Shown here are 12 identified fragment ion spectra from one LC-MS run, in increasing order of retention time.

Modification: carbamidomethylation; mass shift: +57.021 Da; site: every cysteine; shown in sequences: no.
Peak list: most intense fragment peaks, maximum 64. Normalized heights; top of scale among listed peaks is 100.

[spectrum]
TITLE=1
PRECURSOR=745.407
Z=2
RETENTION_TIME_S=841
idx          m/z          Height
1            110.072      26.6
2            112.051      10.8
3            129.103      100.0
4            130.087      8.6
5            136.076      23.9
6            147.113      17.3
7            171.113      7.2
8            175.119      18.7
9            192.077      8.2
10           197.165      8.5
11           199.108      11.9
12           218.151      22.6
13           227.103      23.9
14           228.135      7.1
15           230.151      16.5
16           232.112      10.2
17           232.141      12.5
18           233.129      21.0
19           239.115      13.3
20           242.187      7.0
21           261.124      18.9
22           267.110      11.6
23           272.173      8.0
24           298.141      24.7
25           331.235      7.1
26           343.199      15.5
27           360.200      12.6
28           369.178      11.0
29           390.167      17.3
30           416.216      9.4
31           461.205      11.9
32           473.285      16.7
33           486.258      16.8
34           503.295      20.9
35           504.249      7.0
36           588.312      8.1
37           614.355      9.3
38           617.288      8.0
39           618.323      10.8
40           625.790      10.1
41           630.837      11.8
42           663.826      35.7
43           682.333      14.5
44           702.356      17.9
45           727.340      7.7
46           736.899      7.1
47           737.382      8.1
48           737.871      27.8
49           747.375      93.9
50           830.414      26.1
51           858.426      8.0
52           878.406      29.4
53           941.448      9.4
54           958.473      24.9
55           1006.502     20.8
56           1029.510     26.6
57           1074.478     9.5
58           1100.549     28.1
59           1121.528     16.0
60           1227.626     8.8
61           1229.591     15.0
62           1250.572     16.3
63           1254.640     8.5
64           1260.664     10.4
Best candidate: TKADQDKMGLALAK (confidence 90%)
Elemental formula: C63H112N18O21S; Share of listed intensity explained: 19%; Backbone bonds with an ion: 5 of 13; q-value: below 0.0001; Observed mass: 1488.799 Da
Interpreted peaks: 129.103: y1-H2O, 130.087: y1-NH3, 147.113: y1, 218.151: y2, 230.151: b2, 331.235: y3, 416.216: b4, 630.837: y12++, 736.899: prec-NH3++, 1260.664: y12
Likely also present: YPEAAQQNDIQGR, 2+, precursor 745.36. Ions: 175.119: y1, 232.141: y2, 261.124: b2, 360.200: y3, 390.167: b3, 461.205: b4, 473.285: y4, 588.312: y5, 702.356: y6, 830.414: y7, 958.473: y8, 1029.510: y9, 1100.549: y10, 1229.591: y11

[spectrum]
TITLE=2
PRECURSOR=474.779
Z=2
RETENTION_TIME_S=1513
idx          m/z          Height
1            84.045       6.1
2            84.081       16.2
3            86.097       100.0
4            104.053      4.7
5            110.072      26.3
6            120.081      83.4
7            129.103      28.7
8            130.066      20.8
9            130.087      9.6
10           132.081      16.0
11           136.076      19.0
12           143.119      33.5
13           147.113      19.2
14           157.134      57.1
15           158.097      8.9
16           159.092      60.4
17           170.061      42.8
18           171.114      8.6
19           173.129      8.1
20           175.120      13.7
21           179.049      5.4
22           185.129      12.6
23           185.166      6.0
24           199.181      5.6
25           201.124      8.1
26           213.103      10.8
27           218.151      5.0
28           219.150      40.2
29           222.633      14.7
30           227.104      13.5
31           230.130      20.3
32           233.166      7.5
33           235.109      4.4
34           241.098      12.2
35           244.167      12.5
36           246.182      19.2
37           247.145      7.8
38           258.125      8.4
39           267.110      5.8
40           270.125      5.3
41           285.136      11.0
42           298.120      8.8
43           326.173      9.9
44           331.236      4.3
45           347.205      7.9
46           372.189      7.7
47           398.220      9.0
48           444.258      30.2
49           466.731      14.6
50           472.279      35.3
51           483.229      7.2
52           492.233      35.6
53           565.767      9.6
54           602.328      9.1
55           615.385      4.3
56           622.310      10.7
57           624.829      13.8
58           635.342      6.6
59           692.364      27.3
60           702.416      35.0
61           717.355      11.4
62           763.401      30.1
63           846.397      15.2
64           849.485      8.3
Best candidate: VFSGNLIAK (confidence 99%)
Elemental formula: C44H73N11O12; Share of listed intensity explained: 32%; Backbone bonds with an ion: 6 of 8; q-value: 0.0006; Observed mass: 947.543 Da
Interpreted peaks: 84.081: K-NH3 immonium, 86.097: L/I immonium, 120.081: F immonium, 129.103: y1-H2O, 130.087: y1-NH3, 147.113: y1, 201.124: y2-NH3, 218.151: y2, 219.150: a2, 247.145: b2, 331.236: y3, 372.189: int(SGNL), 615.385: y6, 702.416: y7, 849.485: y8

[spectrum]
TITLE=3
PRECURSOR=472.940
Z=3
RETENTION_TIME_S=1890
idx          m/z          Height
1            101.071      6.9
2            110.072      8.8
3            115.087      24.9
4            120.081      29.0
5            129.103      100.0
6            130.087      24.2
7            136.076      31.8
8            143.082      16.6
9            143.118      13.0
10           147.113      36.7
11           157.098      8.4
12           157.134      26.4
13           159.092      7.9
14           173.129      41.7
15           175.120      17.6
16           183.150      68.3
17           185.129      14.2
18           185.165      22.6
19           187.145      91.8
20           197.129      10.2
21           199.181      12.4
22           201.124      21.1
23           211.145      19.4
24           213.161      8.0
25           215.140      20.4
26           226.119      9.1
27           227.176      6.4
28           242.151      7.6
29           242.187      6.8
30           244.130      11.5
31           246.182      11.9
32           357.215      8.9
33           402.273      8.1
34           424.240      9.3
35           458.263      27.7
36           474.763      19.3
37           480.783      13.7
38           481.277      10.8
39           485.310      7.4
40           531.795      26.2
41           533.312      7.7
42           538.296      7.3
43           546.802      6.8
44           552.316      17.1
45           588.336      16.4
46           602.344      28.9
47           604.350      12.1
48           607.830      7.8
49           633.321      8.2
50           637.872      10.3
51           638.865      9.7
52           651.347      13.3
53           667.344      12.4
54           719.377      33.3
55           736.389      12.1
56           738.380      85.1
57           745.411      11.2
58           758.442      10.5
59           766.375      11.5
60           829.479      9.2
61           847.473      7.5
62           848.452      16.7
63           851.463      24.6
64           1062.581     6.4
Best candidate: AAVITLSKDELTR (confidence 90%)
Elemental formula: C61H109N17O21; Share of listed intensity explained: 12%; Backbone bonds with an ion: 6 of 12; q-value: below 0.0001; Observed mass: 1415.798 Da
Interpreted peaks: 115.087: a2, 143.082: b2, 175.120: y1, 242.151: b3, 531.795: y9++, 588.336: y10++, 633.321: y5, 637.872: y11++, 848.452: y7, 1062.581: y9

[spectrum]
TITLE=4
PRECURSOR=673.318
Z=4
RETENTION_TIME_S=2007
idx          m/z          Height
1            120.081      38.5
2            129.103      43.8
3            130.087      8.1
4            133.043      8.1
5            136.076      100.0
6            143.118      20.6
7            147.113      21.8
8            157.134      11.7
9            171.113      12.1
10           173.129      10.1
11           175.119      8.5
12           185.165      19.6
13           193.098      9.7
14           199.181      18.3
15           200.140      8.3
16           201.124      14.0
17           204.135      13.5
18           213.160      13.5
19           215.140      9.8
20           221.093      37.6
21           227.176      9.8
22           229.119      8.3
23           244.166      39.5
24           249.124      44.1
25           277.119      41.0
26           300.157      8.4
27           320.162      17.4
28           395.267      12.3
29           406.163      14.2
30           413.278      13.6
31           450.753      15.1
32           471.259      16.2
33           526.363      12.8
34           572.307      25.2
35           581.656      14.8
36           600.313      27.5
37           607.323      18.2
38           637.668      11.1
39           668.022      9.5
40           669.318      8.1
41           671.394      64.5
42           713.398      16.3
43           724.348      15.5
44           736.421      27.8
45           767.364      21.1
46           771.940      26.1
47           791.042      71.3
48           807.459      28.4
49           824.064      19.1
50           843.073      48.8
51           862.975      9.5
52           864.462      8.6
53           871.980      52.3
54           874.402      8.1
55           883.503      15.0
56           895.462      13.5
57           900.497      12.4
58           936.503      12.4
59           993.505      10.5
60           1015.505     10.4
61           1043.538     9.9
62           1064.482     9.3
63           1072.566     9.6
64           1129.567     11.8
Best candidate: YGVAEFDRDGNCLSIEEKPEHPK (confidence 90%)
Elemental formula: C116H176N32O40S; Share of listed intensity explained: 41%; Backbone bonds with an ion: 10 of 22; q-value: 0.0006; Observed mass: 2689.243 Da
Interpreted peaks: 120.081: F immonium, 129.103: y1-H2O, 130.087: y1-NH3, 133.043: C(cam) immonium, 136.076: Y immonium, 147.113: y1, 193.098: a2, 221.093: b2, 244.166: y2, 320.162: b3, 607.323: y5, 724.348: y18+++, 767.364: y19+++, 791.042: y20+++, 824.064: y21+++, 843.073: y22+++, 864.462: y7, 993.505: y8
Likely also present: GEICGLLGPNGAGK, 2+, precursor 671.84. Ions: 204.135: y2, 300.157: b3, 600.313: y7, 713.398: y8, 883.503: y10, 1043.538: y11

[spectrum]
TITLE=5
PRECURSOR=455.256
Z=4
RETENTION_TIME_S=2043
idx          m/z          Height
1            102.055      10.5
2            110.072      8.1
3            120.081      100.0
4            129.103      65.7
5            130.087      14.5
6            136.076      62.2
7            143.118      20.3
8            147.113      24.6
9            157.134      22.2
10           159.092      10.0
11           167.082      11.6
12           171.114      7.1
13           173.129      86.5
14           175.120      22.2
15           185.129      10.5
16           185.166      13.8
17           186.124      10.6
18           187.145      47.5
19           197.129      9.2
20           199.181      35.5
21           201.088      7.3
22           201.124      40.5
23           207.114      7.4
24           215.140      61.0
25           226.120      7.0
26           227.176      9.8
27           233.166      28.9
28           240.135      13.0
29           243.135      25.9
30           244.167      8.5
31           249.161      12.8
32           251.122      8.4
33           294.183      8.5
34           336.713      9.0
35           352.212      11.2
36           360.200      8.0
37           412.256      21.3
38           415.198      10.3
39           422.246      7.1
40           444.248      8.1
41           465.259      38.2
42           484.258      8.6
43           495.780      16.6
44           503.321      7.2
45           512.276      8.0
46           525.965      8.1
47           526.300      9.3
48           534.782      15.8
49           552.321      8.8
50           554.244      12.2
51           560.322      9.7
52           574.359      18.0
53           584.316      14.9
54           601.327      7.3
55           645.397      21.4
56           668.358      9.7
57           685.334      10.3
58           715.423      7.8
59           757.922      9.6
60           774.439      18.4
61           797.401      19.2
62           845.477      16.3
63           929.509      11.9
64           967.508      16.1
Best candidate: IEPGKAYTLAEAAEKVK (confidence 90%)
Elemental formula: C82H136N20O26; Share of listed intensity explained: 30%; Backbone bonds with an ion: 7 of 16; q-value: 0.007; Observed mass: 1816.995 Da
Interpreted peaks: 102.055: E immonium, 129.103: y1-H2O, 130.087: y1-NH3, 136.076: Y immonium, 147.113: y1, 215.140: a2, 243.135: b2, 503.321: y4, 525.965: y15+++, 526.300: y15+++ 13C, 574.359: y5, 645.397: y6, 774.439: y7, 845.477: y8

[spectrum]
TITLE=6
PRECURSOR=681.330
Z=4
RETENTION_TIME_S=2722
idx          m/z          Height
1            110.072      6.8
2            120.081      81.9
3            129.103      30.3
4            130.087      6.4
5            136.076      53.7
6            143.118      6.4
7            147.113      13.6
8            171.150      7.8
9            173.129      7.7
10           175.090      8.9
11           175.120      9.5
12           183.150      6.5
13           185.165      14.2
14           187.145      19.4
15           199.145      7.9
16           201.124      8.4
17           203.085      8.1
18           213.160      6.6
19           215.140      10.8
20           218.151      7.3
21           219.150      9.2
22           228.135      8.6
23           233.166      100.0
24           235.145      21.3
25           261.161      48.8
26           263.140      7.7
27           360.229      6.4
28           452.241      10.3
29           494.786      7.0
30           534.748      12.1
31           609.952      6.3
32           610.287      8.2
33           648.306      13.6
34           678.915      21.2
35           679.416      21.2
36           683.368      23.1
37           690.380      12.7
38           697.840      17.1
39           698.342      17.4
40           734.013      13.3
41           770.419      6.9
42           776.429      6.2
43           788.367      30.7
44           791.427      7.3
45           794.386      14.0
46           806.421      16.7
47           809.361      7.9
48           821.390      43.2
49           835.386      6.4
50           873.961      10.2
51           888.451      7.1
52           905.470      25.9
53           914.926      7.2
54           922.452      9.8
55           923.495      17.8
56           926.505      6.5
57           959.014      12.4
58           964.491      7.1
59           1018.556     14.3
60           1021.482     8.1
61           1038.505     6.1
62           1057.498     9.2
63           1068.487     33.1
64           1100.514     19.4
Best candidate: FLVYSAAELKEHHDPYAMEAAMAK (confidence 90%)
Elemental formula: C123H184N30O36S2; Share of listed intensity explained: 52%; Backbone bonds with an ion: 6 of 23; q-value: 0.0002; Observed mass: 2721.291 Da
Interpreted peaks: 110.072: H immonium, 120.081: F immonium, 129.103: y1-H2O, 130.087: y1-NH3, 136.076: Y immonium, 147.113: y1, 175.090: int(AM-CO), 185.165: int(LV-CO), 201.124: y2-NH3, 203.085: int(AM), 213.160: int(LV), 218.151: y2, 233.166: a2, 235.145: int(VY-CO), 261.161: b2, 263.140: int(VY), 360.229: b3, 734.013: y20+++, 788.367: y21+++, 821.390: y22+++, 1021.482: y18++, 1100.514: y20++

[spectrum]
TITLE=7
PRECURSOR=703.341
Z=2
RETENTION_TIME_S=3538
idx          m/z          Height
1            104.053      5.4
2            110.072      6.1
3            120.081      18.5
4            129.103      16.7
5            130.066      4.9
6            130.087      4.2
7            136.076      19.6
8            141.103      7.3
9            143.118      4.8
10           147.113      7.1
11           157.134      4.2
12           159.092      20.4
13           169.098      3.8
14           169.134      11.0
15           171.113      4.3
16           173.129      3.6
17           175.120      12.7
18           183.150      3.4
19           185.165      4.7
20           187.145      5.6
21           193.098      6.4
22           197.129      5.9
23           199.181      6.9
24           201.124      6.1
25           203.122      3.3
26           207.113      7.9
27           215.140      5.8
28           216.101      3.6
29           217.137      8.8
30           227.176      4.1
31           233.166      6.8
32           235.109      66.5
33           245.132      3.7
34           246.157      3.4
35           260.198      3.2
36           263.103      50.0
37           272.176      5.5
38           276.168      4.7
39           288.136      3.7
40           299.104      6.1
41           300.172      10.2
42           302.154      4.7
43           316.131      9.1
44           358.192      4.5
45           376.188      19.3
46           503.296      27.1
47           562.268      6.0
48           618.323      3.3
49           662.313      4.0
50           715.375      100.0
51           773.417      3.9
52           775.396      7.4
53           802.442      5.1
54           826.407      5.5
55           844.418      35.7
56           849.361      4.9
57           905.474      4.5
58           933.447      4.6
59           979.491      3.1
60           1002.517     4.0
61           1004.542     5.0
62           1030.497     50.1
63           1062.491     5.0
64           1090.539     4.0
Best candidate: DFIWEPDASVAR (confidence 99%)
Elemental formula: C64H92N16O20; Share of listed intensity explained: 65%; Backbone bonds with an ion: 8 of 11; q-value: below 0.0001; Observed mass: 1404.667 Da
Interpreted peaks: 120.081: F immonium, 143.118: int(VA-CO), 159.092: W immonium, 171.113: int(VA), 175.120: y1, 235.109: a2, 246.157: y2, 263.103: b2, 272.176: int(IW-CO), 288.136: int(WE-CO), 300.172: int(IW), 316.131: int(WE), 358.192: y7++, 376.188: b3, 503.296: y5, 562.268: b4, 618.323: y6, 715.375: y7, 826.407: y8-H2O, 844.418: y8, 1030.497: y9

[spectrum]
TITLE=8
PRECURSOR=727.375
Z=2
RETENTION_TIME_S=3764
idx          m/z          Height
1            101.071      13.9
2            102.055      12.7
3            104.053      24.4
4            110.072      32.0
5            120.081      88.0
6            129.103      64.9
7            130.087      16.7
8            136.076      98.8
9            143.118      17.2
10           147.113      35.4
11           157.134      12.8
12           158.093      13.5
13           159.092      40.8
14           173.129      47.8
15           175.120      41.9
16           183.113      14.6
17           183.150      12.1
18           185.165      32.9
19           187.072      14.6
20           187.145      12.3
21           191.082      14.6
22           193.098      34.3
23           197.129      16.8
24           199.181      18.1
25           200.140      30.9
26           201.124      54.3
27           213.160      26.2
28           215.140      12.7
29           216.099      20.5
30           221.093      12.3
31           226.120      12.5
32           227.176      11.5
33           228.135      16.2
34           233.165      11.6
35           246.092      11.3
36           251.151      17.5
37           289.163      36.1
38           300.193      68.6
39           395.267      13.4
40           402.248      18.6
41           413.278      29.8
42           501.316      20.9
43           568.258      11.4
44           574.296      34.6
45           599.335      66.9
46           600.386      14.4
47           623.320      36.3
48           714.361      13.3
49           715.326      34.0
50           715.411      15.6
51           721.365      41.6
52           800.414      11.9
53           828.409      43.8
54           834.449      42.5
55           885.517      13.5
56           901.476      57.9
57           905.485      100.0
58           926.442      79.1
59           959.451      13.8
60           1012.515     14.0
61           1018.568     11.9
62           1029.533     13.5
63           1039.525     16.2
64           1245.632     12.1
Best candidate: GYTNIALFGLDNR (confidence 99%)
Elemental formula: C65H100N18O20; Share of listed intensity explained: 30%; Backbone bonds with an ion: 8 of 12; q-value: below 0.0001; Observed mass: 1452.735 Da
Interpreted peaks: 120.081: F immonium, 136.076: Y immonium, 158.093: y1-NH3, 175.120: y1, 193.098: a2, 221.093: b2, 289.163: y2, 574.296: y5, 721.365: y6, 834.449: y7, 905.485: y8, 1018.568: y9
Likely also present: SIVLLPDDPMPVR, 2+, precursor 726.40. Ions: 201.124: b2, 300.193: b3, 413.278: b4, 599.335: y5, 714.361: y6, 926.442: y8, 1039.525: y9

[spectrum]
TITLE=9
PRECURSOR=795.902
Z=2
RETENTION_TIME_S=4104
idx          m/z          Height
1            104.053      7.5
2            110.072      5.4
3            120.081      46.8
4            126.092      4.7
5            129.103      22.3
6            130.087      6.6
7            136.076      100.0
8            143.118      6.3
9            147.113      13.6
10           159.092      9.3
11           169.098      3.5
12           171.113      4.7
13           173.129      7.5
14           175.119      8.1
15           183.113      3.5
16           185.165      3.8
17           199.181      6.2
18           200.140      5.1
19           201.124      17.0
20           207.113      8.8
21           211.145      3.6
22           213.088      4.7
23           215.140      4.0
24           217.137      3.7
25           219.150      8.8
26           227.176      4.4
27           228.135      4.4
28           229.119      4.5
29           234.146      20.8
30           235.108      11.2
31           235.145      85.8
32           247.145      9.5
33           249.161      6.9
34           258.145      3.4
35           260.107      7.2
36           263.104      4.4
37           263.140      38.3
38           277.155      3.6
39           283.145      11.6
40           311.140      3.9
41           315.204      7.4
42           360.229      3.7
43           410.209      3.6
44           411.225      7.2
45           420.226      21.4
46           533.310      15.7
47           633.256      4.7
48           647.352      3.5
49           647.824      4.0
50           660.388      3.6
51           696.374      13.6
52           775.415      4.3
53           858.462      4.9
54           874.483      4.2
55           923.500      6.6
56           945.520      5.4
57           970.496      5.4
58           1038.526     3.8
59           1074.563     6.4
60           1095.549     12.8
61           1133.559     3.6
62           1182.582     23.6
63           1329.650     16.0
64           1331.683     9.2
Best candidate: MQSGIEAVDLLVCR (confidence 90%)
Elemental formula: C66H115N19O22S2; Share of listed intensity explained: 6%; Backbone bonds with an ion: 7 of 13; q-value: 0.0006; Observed mass: 1589.789 Da
Interpreted peaks: 104.053: M immonium, 175.119: y1, 260.107: b2, 660.388: y5, 775.415: y6, 874.483: y7, 945.520: y8, 1074.563: y9

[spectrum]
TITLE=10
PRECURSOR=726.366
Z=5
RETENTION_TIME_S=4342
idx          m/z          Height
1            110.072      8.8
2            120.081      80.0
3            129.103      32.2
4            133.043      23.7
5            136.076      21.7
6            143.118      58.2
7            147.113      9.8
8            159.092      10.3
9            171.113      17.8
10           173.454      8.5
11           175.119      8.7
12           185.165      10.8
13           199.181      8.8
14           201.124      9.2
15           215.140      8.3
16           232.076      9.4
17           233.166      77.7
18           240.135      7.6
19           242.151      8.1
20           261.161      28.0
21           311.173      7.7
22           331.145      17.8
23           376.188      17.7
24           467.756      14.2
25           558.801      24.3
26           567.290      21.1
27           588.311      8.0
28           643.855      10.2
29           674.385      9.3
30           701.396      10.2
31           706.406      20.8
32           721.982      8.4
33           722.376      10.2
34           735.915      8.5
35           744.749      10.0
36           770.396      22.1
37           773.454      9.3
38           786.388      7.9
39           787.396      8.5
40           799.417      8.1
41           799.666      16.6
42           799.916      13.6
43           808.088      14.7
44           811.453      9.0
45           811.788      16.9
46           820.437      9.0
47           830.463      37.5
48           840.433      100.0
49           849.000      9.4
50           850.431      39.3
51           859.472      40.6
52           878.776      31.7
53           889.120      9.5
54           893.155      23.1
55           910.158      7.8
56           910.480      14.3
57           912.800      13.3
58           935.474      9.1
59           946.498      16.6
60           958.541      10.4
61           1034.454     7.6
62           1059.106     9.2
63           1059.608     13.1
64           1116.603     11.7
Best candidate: GICASSGSACTSGSLDPSHVLLAIGLPHEIAHGSLR (confidence 90%)
Elemental formula: C153H251N47O51S2; Share of listed intensity explained: 35%; Backbone bonds with an ion: 14 of 35; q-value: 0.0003; Observed mass: 3626.794 Da
Interpreted peaks: 110.072: H immonium, 133.043: C(cam) immonium, 143.118: a2, 171.113: b2, 175.119: y1, 242.151: int(AIG), 331.145: b3, 558.801: y10++, 643.855: y12++, 706.406: y20+++, 735.915: y14++, 744.749: y21+++, 811.453: y23+++, 811.788: y23+++ 13C, 830.463: y24+++, 849.000: y16++, 859.472: y25+++, 893.155: y26+++, 946.498: y27+++, 958.541: y18-NH3++, 1059.106: y20++, 1059.608: y20++ 13C, 1116.603: y10

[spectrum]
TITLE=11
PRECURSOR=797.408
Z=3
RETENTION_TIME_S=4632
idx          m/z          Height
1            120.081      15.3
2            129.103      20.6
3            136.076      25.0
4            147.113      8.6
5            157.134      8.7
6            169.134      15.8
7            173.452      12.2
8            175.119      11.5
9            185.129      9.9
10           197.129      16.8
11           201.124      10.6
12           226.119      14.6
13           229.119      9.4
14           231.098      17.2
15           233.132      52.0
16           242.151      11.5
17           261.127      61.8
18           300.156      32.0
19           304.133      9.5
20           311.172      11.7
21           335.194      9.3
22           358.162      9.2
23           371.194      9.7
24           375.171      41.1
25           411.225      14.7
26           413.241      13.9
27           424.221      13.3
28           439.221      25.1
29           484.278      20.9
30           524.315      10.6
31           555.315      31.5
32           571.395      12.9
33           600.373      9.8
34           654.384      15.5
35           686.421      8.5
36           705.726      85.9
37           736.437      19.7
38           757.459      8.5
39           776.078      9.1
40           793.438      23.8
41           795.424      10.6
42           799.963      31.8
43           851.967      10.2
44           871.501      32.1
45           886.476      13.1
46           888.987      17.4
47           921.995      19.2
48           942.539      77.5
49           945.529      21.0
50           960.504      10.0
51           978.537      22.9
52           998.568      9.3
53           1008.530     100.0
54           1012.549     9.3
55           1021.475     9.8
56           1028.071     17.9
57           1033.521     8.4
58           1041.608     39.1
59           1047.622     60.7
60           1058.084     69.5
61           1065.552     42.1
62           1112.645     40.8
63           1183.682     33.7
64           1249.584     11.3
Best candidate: M[Oxidation]LNPSEISDILKQELDNVTSK (confidence 90%)
Elemental formula: C101H172N26O38S; Share of listed intensity explained: 28%; Backbone bonds with an ion: 7 of 20; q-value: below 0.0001; Observed mass: 2389.202 Da
Interpreted peaks: 129.103: y1-H2O, 147.113: y1, 197.129: b2-CH4SO, 233.132: a2, 261.127: b2, 311.172: b3-CH4SO, 335.194: y3, 358.162: int(ELD), 371.194: int(QEL), 375.171: b3, 776.078: prec-CH4SO+++, 795.424: y14++, 851.967: y15++, 1008.530: y18++, 1033.521: y9, 1065.552: y19++

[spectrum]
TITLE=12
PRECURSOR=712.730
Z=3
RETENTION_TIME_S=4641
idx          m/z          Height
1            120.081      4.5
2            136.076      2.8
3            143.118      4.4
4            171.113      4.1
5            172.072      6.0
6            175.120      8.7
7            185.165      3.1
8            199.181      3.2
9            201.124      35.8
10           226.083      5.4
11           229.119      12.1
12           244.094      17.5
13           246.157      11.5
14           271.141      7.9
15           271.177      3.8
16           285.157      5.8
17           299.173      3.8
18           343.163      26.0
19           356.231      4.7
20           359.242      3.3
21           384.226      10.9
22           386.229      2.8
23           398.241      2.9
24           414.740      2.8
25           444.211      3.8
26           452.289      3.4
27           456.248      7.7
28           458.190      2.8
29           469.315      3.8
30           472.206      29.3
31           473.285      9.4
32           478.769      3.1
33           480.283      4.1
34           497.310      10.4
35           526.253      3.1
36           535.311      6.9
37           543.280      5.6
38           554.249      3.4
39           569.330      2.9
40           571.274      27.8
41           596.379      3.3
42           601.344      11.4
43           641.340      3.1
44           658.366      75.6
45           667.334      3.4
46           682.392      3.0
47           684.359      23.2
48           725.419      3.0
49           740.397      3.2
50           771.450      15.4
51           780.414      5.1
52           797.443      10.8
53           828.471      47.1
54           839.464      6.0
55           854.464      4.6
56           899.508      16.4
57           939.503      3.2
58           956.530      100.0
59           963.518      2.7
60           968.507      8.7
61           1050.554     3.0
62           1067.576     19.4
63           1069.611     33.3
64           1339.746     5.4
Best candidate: DINEVIIGNVIGAGLGQNIAR (confidence 99%)
Elemental formula: C92H158N28O30; Share of listed intensity explained: 90%; Backbone bonds with an ion: 19 of 20; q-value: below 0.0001; Observed mass: 2135.168 Da
Interpreted peaks: 143.118: int(IG-CO), 171.113: int(IG), 172.072: int(GN), 175.120: y1, 201.124: a2, 226.083: int(NE-H2O), 229.119: b2, 244.094: int(NE), 246.157: y2, 271.141: int(GNV), 285.157: int(IGN), 299.173: int(LGQ), 343.163: b3, 359.242: y3, 384.226: int(IGNV), 386.229: y7++, 398.241: int(IIGN), 414.740: y8++, 444.211: a4, 456.248: int(INEV), 472.206: b4, 473.285: y4, 478.769: y10++, 535.311: y11++, 543.280: a5, 554.249: b5-NH3, 571.274: b5, 601.344: y5, 641.340: y6-NH3, 658.366: y6, 667.334: b6-NH3, 684.359: b6, 771.450: y7, 780.414: b7-NH3, 797.443: b7, 828.471: y8, 854.464: b8, 899.508: y9, 939.503: y10-NH3, 956.530: y10, 968.507: b9, 1050.554: b10-NH3, 1067.576: b10, 1069.611: y11, 1339.746: y14

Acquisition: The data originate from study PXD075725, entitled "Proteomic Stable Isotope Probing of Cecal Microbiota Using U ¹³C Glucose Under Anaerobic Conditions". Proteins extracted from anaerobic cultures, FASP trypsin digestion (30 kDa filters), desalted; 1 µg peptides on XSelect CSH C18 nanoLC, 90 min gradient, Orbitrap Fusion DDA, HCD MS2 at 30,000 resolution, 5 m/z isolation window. Experimental condition: organism: mouse cecal microbiota; treatment: 100% U-13C glucose labelling; medium: deoxygenated M9 medium with 0.3 g/L sodium thioglycolate; setting: anaerobic incubation. Digestion protease: trypsin. Mass spectrometer Orbitrap Fusion Lumos, fragmentation HCD.